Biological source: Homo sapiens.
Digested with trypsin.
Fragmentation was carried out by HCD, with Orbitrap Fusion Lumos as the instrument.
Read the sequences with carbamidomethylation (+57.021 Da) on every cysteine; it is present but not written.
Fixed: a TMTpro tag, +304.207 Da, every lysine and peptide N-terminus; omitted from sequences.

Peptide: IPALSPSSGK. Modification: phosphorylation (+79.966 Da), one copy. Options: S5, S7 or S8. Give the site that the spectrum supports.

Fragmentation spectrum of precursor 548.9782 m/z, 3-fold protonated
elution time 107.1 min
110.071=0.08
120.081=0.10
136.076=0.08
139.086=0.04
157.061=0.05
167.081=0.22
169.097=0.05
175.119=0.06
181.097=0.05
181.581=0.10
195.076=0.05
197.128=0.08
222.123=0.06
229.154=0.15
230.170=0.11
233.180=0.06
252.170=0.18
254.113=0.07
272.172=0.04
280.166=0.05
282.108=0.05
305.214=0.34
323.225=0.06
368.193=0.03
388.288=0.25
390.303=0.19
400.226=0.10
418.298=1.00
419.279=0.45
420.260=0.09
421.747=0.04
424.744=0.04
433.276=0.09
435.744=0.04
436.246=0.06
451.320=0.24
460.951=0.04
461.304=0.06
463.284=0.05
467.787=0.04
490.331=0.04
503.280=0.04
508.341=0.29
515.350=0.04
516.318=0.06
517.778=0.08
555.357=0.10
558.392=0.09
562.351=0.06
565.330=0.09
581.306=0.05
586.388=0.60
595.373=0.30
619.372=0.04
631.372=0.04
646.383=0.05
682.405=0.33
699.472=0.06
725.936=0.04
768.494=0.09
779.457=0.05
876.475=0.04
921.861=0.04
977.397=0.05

S5 accounts for y4 at 682.405 and y5 at 779.457, which S7 cannot do. The signal assigned to y3 at 595.373, y4 at 682.405 and y5 at 779.457 is compatible with S5 and not with S8. With the modification at S5, the peptide reads IPALS[+79.9663]PSSGK.

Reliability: 99%
Peak identities: 418.298: b1 | 586.388: b3 | 305.214: tag ion | 682.405: y4 | 595.373: y3 | 508.341: y2 | 451.320: y1 | 390.303: a1 | 565.330: y9-H3PO4^2+ | 768.494: b5-H3PO4 | 558.392: a3 | 699.472: b4 | 516.318: precursor-H3PO4^3+ | 169.097: internal PA | 779.457: y5 | 515.350: b2 | 424.744: y6-H3PO4^2+ | 490.331: y2-H2O